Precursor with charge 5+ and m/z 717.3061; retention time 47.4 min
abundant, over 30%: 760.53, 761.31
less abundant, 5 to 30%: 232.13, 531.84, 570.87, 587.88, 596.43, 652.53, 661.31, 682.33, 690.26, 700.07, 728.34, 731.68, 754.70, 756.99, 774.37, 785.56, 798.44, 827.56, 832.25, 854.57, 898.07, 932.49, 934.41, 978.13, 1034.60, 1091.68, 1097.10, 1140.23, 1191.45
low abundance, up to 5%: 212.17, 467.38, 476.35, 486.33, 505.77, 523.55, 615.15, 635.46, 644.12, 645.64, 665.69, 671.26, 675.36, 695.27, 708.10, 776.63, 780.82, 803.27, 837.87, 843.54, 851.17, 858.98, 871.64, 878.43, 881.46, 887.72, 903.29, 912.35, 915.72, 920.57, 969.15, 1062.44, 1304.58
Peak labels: 760.53 [y19+++], 978.13 [y16++], 1191.45 [b9+], 1140.23 [y19++], 898.07 [y15++], 1034.60 [y17++], 798.44 [y20+++], 728.34 [y18+++], 596.43 [b9++], 700.07 [y11++], 690.26 [y17+++], 854.57 [y7+ or y14++], 774.37 [b6+], 934.41 [b7+], 1091.68 [y18++], 531.84 [b8++], 232.13 [a2+], 1062.44 [b8+], 1304.58 [b10+]
Peptide: C[+57.0215]VDRNEC[+57.0215]QEIPNIC[+57.0215]SHGDC[+57.0215]IDREGGYIC[+57.0215]R
Match confidence: secure
Intensity explained: 56%
Bonds covered: 10 of 28
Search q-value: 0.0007
Organism: Pogona vitticeps

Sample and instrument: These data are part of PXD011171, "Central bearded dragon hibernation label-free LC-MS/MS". organism=Pogona vitticeps. The study profiles transcriptome and proteome changes across the hibernation season in a reptile, the central bearded dragon. Brain, heart and skeletal muscle were taken from three male animals per time point; proteomics compared late hibernation with 2 months post-arousal using label-free quantification. Enzyme: trypsin. Instrument of acquisition: Orbitrap Fusion Lumos. Fragments were measured at unit resolution, so match them within 0.5 m/z.